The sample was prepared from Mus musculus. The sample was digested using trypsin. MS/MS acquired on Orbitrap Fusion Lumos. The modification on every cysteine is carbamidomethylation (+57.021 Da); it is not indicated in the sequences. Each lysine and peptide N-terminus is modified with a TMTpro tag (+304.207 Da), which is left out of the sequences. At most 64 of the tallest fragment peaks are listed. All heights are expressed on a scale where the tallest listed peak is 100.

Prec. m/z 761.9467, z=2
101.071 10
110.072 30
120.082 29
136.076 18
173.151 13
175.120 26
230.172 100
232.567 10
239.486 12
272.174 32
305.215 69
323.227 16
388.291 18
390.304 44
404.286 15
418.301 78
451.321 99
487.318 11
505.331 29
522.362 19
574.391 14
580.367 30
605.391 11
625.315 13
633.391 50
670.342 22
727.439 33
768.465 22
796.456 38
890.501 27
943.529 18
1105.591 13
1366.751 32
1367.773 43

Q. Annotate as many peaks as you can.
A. 451.321: y1, 580.367: y2, 727.439: y3, 890.501: y4, 1105.591: y6, 418.301: b1, 505.331: b2, 633.391: b3, 796.456: b4, 943.529: b5, 487.318: b2-H2O, 390.304: a1, 605.391: a3, 768.465: a4, 101.071: Imm-Q, 120.082: Imm-F, 136.076: Imm-Y, 305.215: intact tag

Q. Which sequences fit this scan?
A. {"LSQYFEK": "secure, 99%"}

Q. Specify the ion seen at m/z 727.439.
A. Identity of m/z 727.439: y3 - the last 3 residues (FEK), charge 1+.

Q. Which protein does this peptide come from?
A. MKIAA4127 protein (Bltp3a, Q570Z6), residues 389 to 395.